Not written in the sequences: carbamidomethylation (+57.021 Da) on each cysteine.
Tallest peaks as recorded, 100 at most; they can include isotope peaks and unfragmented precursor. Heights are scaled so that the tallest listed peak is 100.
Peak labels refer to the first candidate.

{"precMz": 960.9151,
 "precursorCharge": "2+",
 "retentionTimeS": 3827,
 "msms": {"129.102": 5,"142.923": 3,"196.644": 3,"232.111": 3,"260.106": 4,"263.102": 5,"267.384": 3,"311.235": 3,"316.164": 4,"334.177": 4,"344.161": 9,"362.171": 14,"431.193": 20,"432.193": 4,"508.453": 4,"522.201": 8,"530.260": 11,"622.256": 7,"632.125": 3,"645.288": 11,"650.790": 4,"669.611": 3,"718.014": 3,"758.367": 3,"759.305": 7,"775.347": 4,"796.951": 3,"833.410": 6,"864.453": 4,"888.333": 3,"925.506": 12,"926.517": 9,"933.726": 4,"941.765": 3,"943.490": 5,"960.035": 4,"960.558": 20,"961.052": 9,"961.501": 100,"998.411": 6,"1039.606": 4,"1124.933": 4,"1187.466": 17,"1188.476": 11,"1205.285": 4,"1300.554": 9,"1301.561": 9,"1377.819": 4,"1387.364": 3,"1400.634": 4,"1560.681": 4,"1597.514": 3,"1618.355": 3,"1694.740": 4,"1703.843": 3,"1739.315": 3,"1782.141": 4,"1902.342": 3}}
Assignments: 622.26 (y5+); 759.31 (y6+ +H); 1187.47 (y10+); 1300.55 (y11+ +L); 650.79 (y11++); 263.10 (b2+ +(+27.99)-FS); 362.17 (b3+ +V); 522.20 (b4+ +C); 129.10 (y1-H2O+); 998.41 (y8-NH3+); 344.16 (b3-H2O+); 334.18 (a3+); 1188.48 (y10+ M+1); 1301.56 (y11+ M+1)
Best match: (+27.99)-FSVCVLGDQQHCDEAK (confidence 30%); else FS(+27.99)VCVLGDQQHCDEAK (confidence 5%)
Localization is not certain.
Neutral mass: 1919.816 Da

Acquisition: Biological source: Mus musculus. Protein cleavage by trypsin. Instrument for these spectra: Orbitrap Fusion.